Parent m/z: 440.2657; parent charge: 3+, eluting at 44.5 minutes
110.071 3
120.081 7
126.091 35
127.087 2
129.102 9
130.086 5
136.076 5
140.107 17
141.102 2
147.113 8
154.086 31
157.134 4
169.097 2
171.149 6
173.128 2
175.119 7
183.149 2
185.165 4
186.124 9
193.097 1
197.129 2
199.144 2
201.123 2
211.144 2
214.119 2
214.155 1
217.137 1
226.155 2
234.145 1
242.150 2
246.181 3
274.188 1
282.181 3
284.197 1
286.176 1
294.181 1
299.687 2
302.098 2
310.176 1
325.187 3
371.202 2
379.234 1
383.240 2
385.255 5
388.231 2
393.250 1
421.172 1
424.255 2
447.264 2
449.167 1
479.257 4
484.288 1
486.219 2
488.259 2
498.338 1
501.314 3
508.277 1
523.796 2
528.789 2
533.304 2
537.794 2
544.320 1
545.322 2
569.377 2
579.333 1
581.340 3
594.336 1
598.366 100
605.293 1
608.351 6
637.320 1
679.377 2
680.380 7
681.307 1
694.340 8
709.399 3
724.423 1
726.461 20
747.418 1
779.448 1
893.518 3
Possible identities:
1. NVLVK(+56.03)TPQHVK [0.40]
Fragment annotation: 110.071 = Imm-H; 129.102 = y1-H2O; 130.086 = y1-NH3; 147.113 = y1; 186.124 = a2; 214.119 = b2; 246.181 = y2; 310.176 = b3-NH3; 383.240 = y3; 447.264 = y7^2+; 608.351 = y5; 709.399 = y6; 893.518 = y7

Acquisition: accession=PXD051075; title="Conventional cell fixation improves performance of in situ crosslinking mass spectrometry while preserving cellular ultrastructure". Species in the dataset: Escherichia coli and Homo sapiens. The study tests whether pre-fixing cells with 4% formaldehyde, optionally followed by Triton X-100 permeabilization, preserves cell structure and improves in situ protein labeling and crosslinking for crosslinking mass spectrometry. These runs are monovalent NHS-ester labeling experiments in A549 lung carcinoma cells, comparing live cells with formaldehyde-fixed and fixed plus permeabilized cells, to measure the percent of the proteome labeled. Recorded for this sample: strain: A549; material: cells; treatment: 4% formaldehyde fixation; dose: 1 mM labeling reagent; time: 30 min labeling; medium: Ham's F-12K with 10% FBS. Protease: trypsin. Setup: Orbitrap Eclipse, HCD.